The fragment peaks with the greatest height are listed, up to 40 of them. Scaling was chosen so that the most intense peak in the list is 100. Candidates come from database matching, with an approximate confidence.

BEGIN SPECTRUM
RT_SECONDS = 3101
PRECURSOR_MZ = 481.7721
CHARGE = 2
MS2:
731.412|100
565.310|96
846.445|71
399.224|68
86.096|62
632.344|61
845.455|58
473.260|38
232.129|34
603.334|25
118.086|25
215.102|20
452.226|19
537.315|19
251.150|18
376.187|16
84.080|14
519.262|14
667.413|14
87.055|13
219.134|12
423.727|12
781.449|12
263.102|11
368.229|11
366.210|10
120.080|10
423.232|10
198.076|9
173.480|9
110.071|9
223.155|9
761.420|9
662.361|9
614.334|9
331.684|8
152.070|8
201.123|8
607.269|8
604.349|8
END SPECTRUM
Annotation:
84.080	imm K-NH3
86.096	imm L/I
87.055	imm N
118.086	y1
201.123	int SL
215.102	y2-NH3
232.129	y2
366.210	b7^2+
368.229	b4-CH4SO
423.232	b8^2+
473.260	precursor-NH3^2+
519.262	b5
604.349	a6
614.334	b6-H2O
632.344	b6
667.413	b7-CH4SO
731.412	b7
845.455	b8
Possible peptides:
1. KGVM[+15.9949]SLVNV - 99%
PTMs: oxidation on M4
Formula: C41H75N11O13S
Backbone bonds with an ion: 4 of 8
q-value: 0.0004
Order not fixed by the main ion series: K1-S5
Likely also present: HLSNIPPSV, 2+, precursor 482.27. Ions: b2 251.150, y4 399.224, b4 452.226, b5 565.310, b6 662.361, b8 846.445

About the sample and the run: Sample organism: Homo sapiens. Experimental condition: run type: fraction series; strain: SK-N-MC expressing HLA-A*02:01; material: cells; health: Ewing sarcoma; treatment: untreated; extract: HLA class I peptides (bb7.2 immunoprecipitation); fraction: 4. No protease was used to prepare these peptides. Instrument of acquisition: Orbitrap Fusion.